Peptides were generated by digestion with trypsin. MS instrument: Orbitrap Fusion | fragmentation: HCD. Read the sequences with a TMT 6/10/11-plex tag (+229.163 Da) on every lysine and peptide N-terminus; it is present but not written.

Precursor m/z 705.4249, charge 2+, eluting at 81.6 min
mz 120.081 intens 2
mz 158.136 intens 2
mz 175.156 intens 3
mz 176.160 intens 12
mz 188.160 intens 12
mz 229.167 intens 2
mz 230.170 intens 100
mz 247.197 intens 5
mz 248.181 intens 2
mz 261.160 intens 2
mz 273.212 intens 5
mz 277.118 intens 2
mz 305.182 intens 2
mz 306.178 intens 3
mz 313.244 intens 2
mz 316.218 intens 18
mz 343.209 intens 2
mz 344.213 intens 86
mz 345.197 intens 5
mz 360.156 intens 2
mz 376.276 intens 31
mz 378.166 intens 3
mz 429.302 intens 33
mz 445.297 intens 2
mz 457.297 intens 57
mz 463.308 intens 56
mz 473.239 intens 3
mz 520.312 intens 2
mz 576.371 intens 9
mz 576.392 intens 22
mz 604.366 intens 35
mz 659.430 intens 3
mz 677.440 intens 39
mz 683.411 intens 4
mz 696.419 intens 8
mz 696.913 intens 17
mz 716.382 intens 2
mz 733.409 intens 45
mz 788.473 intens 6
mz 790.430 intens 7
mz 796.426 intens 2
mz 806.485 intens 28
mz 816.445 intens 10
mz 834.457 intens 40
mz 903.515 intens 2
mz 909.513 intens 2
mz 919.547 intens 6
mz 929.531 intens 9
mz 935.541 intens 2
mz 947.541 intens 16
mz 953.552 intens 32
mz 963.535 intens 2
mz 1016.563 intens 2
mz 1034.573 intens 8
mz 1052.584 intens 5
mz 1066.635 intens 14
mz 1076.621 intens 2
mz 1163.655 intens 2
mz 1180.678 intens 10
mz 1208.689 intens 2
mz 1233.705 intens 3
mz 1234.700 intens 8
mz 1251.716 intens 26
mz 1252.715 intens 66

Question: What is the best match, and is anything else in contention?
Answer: NLFETISK 0.99

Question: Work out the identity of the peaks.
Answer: 376.28 [y1], 463.31 [y2], 576.39 [y3], 677.44 [y4], 806.49 [y5], 953.55 [y6], 1066.64 [y7], 344.21 [b1], 457.30 [b2], 604.37 [b3], 733.41 [b4], 834.46 [b5], 947.54 [b6], 1034.57 [b7], 445.30 [y2-18], 659.43 [y4-18], 788.47 [y5-18], 935.54 [y6-18], 716.38 [b4-17], 816.45 [b5-18], 929.53 [b6-18], 1016.56 [b7-18], 316.22 [a1], 429.30 [a2], 576.37 [a3], 919.55 [a6], 696.42 [p-18^2], 696.91 [p-17^2], 261.16 [internal LF], 277.12 [internal FE], 360.16 [internal FET-18], 378.17 [internal FET], 120.08 [F immonium], 230.17 [whole tag]